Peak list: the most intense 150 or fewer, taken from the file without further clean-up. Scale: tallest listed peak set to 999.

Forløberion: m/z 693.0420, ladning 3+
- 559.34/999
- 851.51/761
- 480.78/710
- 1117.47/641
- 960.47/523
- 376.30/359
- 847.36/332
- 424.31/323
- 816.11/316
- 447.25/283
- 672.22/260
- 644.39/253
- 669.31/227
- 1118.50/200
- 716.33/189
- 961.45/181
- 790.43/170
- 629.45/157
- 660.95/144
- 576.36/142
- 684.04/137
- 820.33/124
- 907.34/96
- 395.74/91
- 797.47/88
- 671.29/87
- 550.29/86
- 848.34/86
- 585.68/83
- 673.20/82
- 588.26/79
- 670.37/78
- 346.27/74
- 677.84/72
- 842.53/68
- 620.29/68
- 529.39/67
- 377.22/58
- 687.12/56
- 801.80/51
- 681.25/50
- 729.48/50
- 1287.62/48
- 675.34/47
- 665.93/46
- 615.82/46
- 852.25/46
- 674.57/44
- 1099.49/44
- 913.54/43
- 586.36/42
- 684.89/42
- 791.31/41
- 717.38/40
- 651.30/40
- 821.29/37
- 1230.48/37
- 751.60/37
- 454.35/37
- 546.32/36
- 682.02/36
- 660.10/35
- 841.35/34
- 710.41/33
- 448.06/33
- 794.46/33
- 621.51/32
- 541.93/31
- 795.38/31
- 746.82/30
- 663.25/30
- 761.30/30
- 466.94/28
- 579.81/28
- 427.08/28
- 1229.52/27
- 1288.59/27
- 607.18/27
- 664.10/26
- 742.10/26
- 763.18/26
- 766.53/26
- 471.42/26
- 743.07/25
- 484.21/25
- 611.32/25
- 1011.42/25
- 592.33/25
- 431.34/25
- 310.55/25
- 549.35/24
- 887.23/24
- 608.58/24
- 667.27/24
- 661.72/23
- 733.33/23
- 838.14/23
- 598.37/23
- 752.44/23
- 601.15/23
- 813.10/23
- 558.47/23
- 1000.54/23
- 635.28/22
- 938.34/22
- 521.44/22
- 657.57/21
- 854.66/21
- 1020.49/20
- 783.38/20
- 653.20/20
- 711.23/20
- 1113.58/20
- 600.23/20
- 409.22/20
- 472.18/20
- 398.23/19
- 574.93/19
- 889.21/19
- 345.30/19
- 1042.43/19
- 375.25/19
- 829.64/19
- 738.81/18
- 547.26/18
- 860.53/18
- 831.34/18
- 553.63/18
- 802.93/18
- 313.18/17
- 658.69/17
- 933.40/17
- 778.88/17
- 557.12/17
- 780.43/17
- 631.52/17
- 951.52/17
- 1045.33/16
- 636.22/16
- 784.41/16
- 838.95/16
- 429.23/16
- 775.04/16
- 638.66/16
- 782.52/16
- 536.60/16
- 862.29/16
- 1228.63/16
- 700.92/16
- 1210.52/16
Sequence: HVSPAGAAVGIPLSEDEAK[+229.1629]
Estimated probability: 98%
Modified residues: a TMT 6/10/11-plex tag on K19
Calculated mass: 2076.1054 Da
Mass error: -0.6 ppm
Intensity explained: 62%
Cleavages seen: 11 of 18
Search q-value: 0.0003
Source protein: Bifunctional purine biosynthesis protein ATIC (ATIC, P31939)
Position in protein: 267-285
Species: Homo sapiens
Measured neutral mass: 2076.104 Da
What each peak is:
376.30: y1
447.25: y2
576.36: y3
820.33: y5
907.34: y6
1020.49: y7
1117.47: y8
1287.62: y10
644.39: y10^2
549.35: b6
620.29: b7
790.43: b9
395.74: b9^2
847.36: b10
424.31: b10^2
960.47: b11
480.78: b11^2
585.68: b13^2
629.45: b14^2
816.11: b17^2
851.51: b18^2
559.34: y8^2 or y3-NH3
377.22: y1 M+1
448.06: y2 M+1
791.31: b9 M+1
821.29: y5 M+1
848.34: b10 M+1
961.45: b11 M+1
1118.50: y8 M+1
1288.59: y10 M+1

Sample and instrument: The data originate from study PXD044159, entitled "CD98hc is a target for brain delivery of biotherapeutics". Taxonomy: Homo sapiens. Digestion of the proteins employed trypsin. The measurements used Orbitrap Fusion as the mass spectrometer and CID for fragmentation. Fragment m/z values are accurate only to about 0.5.